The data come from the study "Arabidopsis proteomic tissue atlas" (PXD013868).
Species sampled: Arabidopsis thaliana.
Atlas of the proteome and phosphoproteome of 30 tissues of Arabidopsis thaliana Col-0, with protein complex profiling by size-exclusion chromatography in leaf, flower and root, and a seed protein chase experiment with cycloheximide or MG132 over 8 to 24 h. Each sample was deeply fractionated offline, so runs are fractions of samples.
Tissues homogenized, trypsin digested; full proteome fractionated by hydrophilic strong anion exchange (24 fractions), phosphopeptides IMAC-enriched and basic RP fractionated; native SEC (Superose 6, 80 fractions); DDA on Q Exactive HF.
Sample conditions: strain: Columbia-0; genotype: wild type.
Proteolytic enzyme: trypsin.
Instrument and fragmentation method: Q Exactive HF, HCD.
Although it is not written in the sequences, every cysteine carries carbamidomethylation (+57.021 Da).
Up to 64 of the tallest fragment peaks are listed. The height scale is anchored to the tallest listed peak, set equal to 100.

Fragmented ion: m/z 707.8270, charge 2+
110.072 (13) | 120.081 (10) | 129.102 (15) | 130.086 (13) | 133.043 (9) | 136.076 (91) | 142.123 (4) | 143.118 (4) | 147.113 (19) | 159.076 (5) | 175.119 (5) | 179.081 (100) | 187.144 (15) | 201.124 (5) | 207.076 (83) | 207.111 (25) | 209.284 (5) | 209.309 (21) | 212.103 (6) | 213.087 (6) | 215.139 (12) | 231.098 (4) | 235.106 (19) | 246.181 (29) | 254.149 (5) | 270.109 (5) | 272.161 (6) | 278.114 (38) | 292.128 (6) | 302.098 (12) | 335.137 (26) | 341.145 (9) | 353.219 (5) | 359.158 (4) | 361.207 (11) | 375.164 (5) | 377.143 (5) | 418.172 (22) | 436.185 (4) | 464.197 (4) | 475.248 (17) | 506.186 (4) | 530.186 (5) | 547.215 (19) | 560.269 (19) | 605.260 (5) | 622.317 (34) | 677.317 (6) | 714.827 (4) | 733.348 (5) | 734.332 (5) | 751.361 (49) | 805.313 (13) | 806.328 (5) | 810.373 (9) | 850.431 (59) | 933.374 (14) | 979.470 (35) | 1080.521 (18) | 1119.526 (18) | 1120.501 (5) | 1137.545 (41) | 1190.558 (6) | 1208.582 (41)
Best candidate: (+43.01)-YAGTEVEFNDVK - 0.85
Calculated monoisotopic mass: 1413.6412 Da | Precursor mass error: -1.3 ppm | Intensity explained: 77% | Bond coverage: 11 of 11 | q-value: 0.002 | Protein: 20 kDa chaperonin, chloroplastic (CPN20, O65282) | Location: 128-139 | Species: Arabidopsis thaliana | Neutral mass: 1413.639 Da | Residues the ladder does not order: none
What each peak is:
- 120.081: immonium F
- 129.102: y1-H2O
- 130.086: y1-NH3
- 136.076: immonium Y
- 147.113: y1
- 159.076: GT internal
- 179.081: a1
- 207.076: b1
- 213.087: TE-H2O internal
- 231.098: TE internal
- 246.181: y2
- 278.114: b2
- 335.137: b3
- 359.158: AGTE internal
- 361.207: y3
- 377.143: FND internal
- 418.172: b4-H2O
- 436.185: b4
- 475.248: y4
- 506.186: EFND internal
- 547.215: b5-H2O
- 560.269: y10-H2O 2+
- 622.317: y5
- 733.348: y6-H2O
- 734.332: y6-NH3
- 751.361: y6
- 850.431: y7
- 979.470: y8
- 1080.521: y9
- 1119.526: y10-H2O
- 1120.501: y10-NH3
- 1137.545: y10
- 1190.558: y11-H2O
- 1208.582: y11